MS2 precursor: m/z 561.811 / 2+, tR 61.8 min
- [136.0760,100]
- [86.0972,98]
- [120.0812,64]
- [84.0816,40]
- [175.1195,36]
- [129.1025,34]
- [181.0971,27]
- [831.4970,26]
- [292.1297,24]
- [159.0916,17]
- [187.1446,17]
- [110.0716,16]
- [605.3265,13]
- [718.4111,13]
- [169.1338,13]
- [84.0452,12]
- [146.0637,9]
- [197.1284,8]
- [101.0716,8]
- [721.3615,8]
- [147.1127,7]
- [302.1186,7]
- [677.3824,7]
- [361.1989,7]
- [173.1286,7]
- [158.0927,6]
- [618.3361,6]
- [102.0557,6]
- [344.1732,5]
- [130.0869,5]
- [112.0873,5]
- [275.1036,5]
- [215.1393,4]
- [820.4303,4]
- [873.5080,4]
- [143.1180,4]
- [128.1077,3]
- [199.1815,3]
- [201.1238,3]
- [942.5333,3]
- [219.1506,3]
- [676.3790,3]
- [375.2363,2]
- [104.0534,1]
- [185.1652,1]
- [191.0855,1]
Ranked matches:
1. YQLLTELSR [99%]
Modifications: none
Monoisotopic mass: 1121.6081 Da
Matched intensity: 57%
Species: Arabidopsis thaliana
Precursor neutral mass: 1121.607 Da
Residues the ladder does not order: Y1-Q2, T5-E6, L7-S8
Peak assignments:
136.0760	imm. Y
86.0972	imm. L/I
175.1195	y(1)+
831.4970	y(7)+
292.1297	b(2)+
187.1446	internal LT-CO
605.3265	y(5)+
718.4111	y(6)+
84.0452	imm. E-H2O
197.1284	internal LT-H2O
101.0716	imm. Q
173.1286	internal LS-CO
158.0927	y(1)-NH3+
102.0557	imm. E
112.0873	imm. R-NH3
275.1036	b(2)-NH3+
215.1393	internal LT
201.1238	internal LS
942.5333	y(8)-NH3+
375.2363	y(3)+

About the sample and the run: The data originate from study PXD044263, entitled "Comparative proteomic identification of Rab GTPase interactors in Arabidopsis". The sample was obtained from Arabidopsis thaliana. Liquid-grown seedling roots treated with NAA; DTSSP crosslinking, microsome solubilisation in CHAPS, anti-GFP magnetic bead co-IP; short SDS-PAGE, in-gel trypsin digestion; C18 nanoLC 60 min gradient, Q Exactive HF, top-12 HCD. The sample: strain: Col-0; material: roots; treatment: naphthyl acetic acid; dose: 5 µM; time: 3 days after treatment (17 days growth); medium: 0.3x Murashige and Skoog, 1% sucrose, liquid; extract: anti-GFP co-immunoprecipitation of crosslinked microsomes. The proteins had been digested by trypsin.